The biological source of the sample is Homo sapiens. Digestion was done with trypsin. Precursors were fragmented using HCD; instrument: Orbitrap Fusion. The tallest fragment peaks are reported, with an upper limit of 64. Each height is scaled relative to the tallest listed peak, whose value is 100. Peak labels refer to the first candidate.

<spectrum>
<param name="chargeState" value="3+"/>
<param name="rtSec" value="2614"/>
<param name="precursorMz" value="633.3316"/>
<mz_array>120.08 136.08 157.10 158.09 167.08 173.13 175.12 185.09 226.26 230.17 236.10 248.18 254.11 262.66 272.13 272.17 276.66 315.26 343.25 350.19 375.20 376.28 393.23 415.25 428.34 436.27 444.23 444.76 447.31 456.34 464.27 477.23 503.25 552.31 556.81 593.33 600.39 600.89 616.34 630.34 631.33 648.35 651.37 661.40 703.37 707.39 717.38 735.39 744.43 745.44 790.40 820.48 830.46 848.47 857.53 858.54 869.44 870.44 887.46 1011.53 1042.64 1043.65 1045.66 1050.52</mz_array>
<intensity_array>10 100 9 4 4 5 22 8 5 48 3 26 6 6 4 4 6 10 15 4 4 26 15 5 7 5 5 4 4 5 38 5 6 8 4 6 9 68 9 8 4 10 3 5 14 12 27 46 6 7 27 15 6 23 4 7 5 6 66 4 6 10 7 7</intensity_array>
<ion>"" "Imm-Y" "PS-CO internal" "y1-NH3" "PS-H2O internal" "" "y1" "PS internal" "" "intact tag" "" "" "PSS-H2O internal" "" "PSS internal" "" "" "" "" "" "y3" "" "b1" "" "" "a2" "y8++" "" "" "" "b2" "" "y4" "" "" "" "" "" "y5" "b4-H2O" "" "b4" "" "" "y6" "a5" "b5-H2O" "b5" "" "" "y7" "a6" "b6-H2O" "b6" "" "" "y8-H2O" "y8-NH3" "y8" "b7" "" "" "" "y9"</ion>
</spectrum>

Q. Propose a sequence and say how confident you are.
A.
#1 (tmt)-YAPSSLYPSSLQAER 99%

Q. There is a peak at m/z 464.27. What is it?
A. The identity of the m/z 464.27 peak is b2: the first 2 residues (YA), charge 1+.

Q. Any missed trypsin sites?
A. There are none.

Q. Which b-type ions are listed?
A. b1, b2, b4, b5, b6 and b7.